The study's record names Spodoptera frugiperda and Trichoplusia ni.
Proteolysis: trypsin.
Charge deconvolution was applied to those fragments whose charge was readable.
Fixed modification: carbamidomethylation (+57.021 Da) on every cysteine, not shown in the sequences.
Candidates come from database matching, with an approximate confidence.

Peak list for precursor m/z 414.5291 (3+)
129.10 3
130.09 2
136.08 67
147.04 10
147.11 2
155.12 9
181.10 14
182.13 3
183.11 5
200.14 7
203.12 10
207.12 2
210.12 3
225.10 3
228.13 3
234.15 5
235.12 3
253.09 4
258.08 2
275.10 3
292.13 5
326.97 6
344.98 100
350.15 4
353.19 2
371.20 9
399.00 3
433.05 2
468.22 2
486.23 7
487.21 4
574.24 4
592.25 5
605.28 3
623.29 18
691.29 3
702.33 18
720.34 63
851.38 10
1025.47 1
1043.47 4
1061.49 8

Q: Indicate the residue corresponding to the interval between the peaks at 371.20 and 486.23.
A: The peaks are 115.03 apart, matching aspartate (D) with residue mass 115.03.

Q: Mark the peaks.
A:
129.10 → y1-H2O
130.09 → y1-NH3
136.08 → Imm-Y
147.11 → y1
200.14 → int. QV-CO
207.12 → int. PH-CO
225.10 → int. HS
228.13 → int. QV
234.15 → y2
235.12 → int. PH
253.09 → int. HD
275.10 → b2-NH3
292.13 → b2
350.15 → int. PHD
353.19 → y3-H2O
371.20 → y3
468.22 → y4-H2O
486.23 → y4
487.21 → int. PHDH
574.24 → int. PHDHS
605.28 → y5-H2O
623.29 → y5
702.33 → y6-H2O
720.34 → y6
851.38 → y7
1061.49 → y9-NH3

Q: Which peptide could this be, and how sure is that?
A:
- YQVMPHDHSK	confident

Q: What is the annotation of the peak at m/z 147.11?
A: The peak at m/z 147.11 belongs to y1, i.e. the last residue (K), charge 1+.